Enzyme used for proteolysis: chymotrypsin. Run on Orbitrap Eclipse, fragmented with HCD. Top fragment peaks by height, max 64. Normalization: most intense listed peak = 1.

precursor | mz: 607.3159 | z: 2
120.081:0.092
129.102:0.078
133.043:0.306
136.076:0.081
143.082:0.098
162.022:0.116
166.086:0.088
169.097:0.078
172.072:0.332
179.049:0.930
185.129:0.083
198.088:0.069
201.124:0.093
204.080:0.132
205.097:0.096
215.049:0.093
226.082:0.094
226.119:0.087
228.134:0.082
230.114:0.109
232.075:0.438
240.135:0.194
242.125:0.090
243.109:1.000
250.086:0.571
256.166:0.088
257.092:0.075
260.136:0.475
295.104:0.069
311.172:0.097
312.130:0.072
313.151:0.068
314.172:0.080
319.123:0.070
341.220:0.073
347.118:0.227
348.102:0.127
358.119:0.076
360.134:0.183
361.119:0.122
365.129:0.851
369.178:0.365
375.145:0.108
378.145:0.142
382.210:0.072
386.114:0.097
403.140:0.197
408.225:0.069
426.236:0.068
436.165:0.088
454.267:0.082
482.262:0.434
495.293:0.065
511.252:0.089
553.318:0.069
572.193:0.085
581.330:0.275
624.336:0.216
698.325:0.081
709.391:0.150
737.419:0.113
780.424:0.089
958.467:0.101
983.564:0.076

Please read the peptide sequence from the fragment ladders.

Precursor: m/z 607.3159; charge: 2+; neutral mass: 1212.617 Da.

y ladder as read from the C-terminus, with water plus a proton (19.018) as the base:
y1 179.049: +160.031 = C(+57.02)
y2 250.086: +71.037 = A
y3 378.145: +128.059 = Q
y 958.467: +580.322 = a stretch that the mass alone does not identify
Remaining mass between the last y ion and MH+: 255.16 = a gap, perhaps R + V

b ladder, read from the N-terminal end, beginning with a proton (1.007):
b2 143.082: +142.075 = a gap consistent with A + A
b3 256.166: +113.084 = L/I
b 495.293: +239.127 = a stretch that the mass alone does not identify
b 624.336: +129.043 = E
b 737.419: +113.083 = L/I

From b 737.419, y 378.145 and the neutral mass: 99.07 = V

Putting the steps together: [gap 142.075]L[gap 239.127]ELVQAC[Carbamidomethyl]. This is not a full sequence. Read L as L or I.

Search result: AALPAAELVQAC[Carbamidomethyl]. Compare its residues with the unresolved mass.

142.075 = AA (calculated 142.074)
239.127 = PAA (calculated 239.127)
Its calculated mass is 1212.617 Da, and the precursor gives 1212.617.

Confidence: 99%
What each peak is:
133.043: C(cam) immonium
143.082: b2
179.049: y1
232.075: y2-18
240.135: internal PAA
250.086: y2
256.166: b3
314.172: internal AEL
341.220: internal LVQ
360.134: y3-18
361.119: y3-17
369.178: internal PAAE
378.145: y3
482.262: internal PAAEL
495.293: b6
581.330: internal PAAELV
624.336: b7
737.419: b8
958.467: y9